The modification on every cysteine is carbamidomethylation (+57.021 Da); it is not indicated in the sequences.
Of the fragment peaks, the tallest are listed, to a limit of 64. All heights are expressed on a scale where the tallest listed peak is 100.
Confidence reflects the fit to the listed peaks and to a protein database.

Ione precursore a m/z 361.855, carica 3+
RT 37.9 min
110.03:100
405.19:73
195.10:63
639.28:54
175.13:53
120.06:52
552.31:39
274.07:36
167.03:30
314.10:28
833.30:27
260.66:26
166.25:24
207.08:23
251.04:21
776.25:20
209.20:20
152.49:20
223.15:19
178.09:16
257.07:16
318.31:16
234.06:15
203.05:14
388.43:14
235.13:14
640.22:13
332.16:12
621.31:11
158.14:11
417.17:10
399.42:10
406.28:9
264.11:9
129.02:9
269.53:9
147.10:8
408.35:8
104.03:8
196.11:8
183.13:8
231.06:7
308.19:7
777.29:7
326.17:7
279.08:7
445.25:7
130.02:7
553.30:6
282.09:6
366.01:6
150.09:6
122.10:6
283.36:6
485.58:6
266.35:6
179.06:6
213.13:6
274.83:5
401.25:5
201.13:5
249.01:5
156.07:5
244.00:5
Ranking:
- LHGHSFMVR 99%
Mods: none
Cleavages seen: 8 of 8
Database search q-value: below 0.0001
Fragment annotation: 104.03 (imm(M)), 110.03 (imm(H)), 120.06 (imm(F)), 175.13 (y1), 203.05 (y3(2+)), 223.15 (b4(2+) or a2), 251.04 (b2), 257.07 (y2-NH3), 274.07 (y2), 308.19 (b3), 405.19 (y3), 406.28 (y3 M+1), 417.17 (y7(2+)), 445.25 (b4), 485.58 (y8(2+)), 552.31 (y4), 553.30 (y4 M+1), 639.28 (y5), 640.22 (y5 M+1), 776.25 (y6), 777.29 (y6 M+1), 833.30 (y7)

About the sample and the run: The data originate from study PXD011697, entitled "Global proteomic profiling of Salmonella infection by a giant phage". Species: Salmonella phage SPN3US. Sample details: material: cells; medium: M9CA medium with glucose. Digestion enzyme: trypsin. Mass spectrometer used: Orbitrap Fusion Lumos. The fragment scans are low resolution (about ±0.5 m/z).